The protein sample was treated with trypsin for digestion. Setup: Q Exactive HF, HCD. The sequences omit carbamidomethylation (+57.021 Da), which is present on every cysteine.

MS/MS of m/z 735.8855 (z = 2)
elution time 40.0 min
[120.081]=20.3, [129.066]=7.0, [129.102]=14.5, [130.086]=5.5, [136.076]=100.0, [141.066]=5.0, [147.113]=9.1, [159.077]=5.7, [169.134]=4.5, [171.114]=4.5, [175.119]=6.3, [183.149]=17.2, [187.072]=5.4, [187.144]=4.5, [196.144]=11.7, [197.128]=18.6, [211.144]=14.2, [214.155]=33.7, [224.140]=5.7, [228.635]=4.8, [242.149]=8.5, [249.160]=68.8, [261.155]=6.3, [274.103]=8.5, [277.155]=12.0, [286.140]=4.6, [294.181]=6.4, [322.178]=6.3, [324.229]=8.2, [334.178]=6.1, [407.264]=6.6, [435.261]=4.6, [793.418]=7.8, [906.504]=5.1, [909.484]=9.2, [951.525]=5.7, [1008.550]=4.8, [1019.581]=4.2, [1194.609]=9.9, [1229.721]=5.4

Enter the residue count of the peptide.
13 residues in total.

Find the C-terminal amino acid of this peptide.
Lysine (K).

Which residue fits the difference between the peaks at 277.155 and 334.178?
Gap 57.023: glycine (G), residue mass 57.021.

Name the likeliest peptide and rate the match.
YIGEVGSMNILFK (99%)

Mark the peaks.
* 120.081 = immonium F
* 129.102 = y1-H2O
* 130.086 = y1-NH3
* 136.076 = immonium Y
* 147.113 = y1
* 159.077 = int GE-CO
* 171.114 = int IG
* 187.072 = int GE
* 249.160 = a2
* 277.155 = b2
* 286.140 = int GEV
* 294.181 = y2
* 334.178 = b3
* 407.264 = y3
* 909.484 = y8
* 1008.550 = y9
* 1194.609 = y11
Apparently also in the isolation window: QLPLLLYQIQNK/2 at m/z 735.94, with b2 242.149, y2 261.155, y6 793.418, y7 906.504, y8 1019.581, y10 1229.721